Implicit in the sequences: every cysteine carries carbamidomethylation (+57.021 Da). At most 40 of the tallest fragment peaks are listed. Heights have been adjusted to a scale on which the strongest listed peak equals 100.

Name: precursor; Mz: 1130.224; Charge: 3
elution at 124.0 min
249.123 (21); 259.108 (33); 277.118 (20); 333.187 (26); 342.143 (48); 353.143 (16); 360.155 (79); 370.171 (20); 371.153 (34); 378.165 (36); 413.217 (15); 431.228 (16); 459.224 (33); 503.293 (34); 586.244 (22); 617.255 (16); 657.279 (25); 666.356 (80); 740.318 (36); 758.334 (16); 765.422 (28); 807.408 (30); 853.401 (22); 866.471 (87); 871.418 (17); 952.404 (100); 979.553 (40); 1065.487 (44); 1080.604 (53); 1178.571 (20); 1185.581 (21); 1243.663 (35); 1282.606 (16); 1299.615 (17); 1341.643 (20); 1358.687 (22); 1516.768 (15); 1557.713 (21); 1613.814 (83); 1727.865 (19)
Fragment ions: 333.187 is y3+ +TGR, 503.293 is y5+ +AV, 666.356 is y6+ +Y, 765.422 is y7+ +V, 866.471 is y8+ +T, 979.553 is y9+ +I, 1080.604 is y10+ +T, 1243.663 is y11+ +Y, 1358.687 is y12+ +D, 1516.768 is y14+ +GT, 1613.814 is y15+ +P, 807.408 is y15++, 1727.865 is y16+ +N, 277.118 is b2+ +EF, 378.165 is b3+ +T, 259.108 is b2-H2O+, 360.155 is b3-H2O+, 459.224 is b4-H2O+, 249.123 is a2+, 370.171 is internal-PGSQ, 371.153 is internal-PGTD, 586.244 is internal-PGSQSE
Shortlist:
1. EFTVPGSQSEATISNLNPGTDYTITVYAVTGR (90%)
PTMs: none
Protein: Fibronectin (LOC106593628, A0ABM3D587)
Residues: 1597-1628
Taxon: Salmo salar
Precursor neutral mass: 3387.650 Da

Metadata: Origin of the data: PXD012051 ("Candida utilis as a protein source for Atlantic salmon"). The sample material stems from Salmo salar. Sample conditions: material: blood plasma. The protease used was trypsin. Instrument used: Q Exactive.